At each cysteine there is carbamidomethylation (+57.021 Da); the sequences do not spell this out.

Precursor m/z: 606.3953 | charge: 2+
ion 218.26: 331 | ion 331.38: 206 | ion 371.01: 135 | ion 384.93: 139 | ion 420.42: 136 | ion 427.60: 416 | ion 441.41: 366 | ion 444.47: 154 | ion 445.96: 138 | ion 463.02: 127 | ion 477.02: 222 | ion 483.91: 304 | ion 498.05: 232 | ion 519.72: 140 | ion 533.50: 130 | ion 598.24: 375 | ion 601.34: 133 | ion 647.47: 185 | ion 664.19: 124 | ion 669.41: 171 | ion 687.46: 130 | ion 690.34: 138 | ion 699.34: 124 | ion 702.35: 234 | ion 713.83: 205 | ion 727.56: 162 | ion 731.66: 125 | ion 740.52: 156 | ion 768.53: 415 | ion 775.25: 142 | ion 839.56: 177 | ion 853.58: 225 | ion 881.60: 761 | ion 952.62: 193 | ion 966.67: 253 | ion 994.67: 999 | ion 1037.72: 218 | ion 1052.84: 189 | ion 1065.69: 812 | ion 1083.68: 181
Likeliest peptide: [+42.0106]-ASKRALVILAK
Match probability: 99%
Close rivals: -
PTMs: acetylation on the N-terminus | Calculated monoisotopic mass: 1210.7761 Da | Matched intensity: 59% | Bond coverage: 6 of 10 | From protein: protein deglycase (PARK7, A0A6J0U6X8) | Protein positions: 2-12 | Neutral mass: 1210.776 Da | Order not fixed by the main ion series: A1-R4, A5-L6
Fragment ions: y2 at 218.26 | y3 at 331.38 | y4 at 444.47 | y7 at 727.56 | b6 at 669.41 | b7 at 768.53 | b7(2+) at 384.93 | b8 at 881.60 | b8(2+) at 441.41 | b9 at 994.67 | b10 at 1065.69 | b10(2+) at 533.50 | a7 at 740.52 | a8 at 853.58 | a9 at 966.67 | a10 at 1037.72 | p-17(2+) at 598.24

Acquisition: The sample originates from Pogona vitticeps. Proteins were digested with trypsin. Measured on Orbitrap Fusion Lumos. Fragment masses are of low resolution, good to about 0.5 m/z.